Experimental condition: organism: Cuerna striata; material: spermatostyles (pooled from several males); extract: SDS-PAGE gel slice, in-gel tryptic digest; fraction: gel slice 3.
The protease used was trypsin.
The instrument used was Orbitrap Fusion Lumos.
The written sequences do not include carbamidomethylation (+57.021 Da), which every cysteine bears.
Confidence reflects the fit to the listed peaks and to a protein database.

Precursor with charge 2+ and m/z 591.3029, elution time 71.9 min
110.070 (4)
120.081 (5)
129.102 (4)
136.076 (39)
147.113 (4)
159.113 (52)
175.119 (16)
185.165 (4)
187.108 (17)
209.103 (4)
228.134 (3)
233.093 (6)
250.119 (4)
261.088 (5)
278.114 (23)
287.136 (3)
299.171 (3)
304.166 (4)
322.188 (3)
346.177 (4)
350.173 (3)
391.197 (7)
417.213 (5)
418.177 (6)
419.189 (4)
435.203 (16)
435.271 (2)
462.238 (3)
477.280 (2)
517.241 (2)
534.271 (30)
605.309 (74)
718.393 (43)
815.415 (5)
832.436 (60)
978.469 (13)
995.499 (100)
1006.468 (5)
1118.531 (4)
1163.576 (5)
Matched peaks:
| m/z | ion |
|---|---|
| 175.12 | y1 |
| 304.17 | y2 |
| 435.20 | y3 |
| 534.27 | y4 |
| 605.31 | y5 |
| 718.39 | y6 |
| 832.44 | y7 |
| 995.50 | y8 |
| 187.11 | b2 |
| 350.17 | b3 |
| 287.14 | y2-NH3 |
| 418.18 | y3-NH3 |
| 517.24 | y4-NH3 |
| 815.42 | y7-NH3 |
| 978.47 | y8-NH3 |
| 159.11 | a2 |
| 228.13 | int. NL |
| 250.12 | int. YN-CO |
| 278.11 | int. YN |
| 299.17 | int. NLA |
| 391.20 | int. YNL |
| 462.24 | int. YNLA |
| 136.08 | Y immonium |
Proposed sequence: SVYNLAVMER (confidence 0.99)
Modified residues: none
Molecular formula: C51H84N14O16S
Calculated mass: 1180.5910 Da
Precursor mass error: +0.2 ppm
Share of listed intensity explained: 88%
Bond coverage: 8 of 9
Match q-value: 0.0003
Precursor neutral mass: 1180.591 Da
Residues whose order the peaks leave open: S1-V2